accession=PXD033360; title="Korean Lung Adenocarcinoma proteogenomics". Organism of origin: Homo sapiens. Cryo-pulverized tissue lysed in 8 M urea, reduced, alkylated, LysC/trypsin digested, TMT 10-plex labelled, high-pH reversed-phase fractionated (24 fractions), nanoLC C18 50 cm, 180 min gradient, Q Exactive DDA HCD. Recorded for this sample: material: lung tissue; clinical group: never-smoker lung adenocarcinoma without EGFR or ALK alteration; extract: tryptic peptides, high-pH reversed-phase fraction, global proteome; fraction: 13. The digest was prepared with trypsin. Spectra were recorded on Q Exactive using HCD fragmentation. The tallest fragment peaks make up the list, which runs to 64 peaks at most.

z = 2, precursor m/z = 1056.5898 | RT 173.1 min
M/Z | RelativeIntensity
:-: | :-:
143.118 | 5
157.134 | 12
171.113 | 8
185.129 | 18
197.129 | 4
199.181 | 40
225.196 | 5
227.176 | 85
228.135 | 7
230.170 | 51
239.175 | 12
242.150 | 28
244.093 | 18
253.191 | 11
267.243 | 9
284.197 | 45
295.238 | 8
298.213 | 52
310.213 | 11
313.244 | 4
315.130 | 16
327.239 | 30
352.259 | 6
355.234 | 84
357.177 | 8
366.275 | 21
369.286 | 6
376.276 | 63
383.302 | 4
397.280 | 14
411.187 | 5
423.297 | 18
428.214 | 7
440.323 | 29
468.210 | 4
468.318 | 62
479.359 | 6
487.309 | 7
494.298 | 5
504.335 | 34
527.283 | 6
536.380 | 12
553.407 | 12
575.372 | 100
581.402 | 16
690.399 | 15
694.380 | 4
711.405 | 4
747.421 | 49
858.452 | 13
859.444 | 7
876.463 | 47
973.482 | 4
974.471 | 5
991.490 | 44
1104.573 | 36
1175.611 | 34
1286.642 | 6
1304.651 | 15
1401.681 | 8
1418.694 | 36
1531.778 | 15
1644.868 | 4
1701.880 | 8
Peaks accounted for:
y1: 376.276
y2: 504.335
y3: 575.372
y4: 690.399
y5: 747.421
y6: 876.463
y7: 991.490
y8: 1104.573
y9: 1175.611
y10: 1304.651
y11: 1418.694
y12: 1531.778
y13: 1644.868
y14: 1701.880
b2: 227.176
b3: 298.213
b5: 468.318
b6: 581.402
y2-NH3: 487.309
y6-H2O: 858.452
y6-NH3: 859.444
y7-H2O: 973.482
y7-NH3: 974.471
y10-H2O: 1286.642
y11-NH3: 1401.681
a2: 199.181
a5: 440.323
a6: 553.407
IG-CO internal: 143.118
LA-CO internal: 157.134
IG internal: 171.113
LA internal: 185.129
IN internal: 228.135
AIG internal: 242.150
NE internal: 244.093
IGL internal: 284.197
NEA internal: 315.130
LAIG internal: 355.234
INE internal: 357.177
IGLI internal: 397.280
INEA internal: 428.214
intact tag: 230.170
Candidate sequences:
1) ILAIGLINEALDEGDAQK[TMT6plex], 99%
PTMs: a TMT 6/10/11-plex tag on K18; Formula: C90[13C]4H159N22[15N]O31; Precursor mass error: -1.3 ppm; Bond coverage: 16 of 17; Organism: Homo sapiens; Observed mass: 2111.165 Da; Order taken from the database: none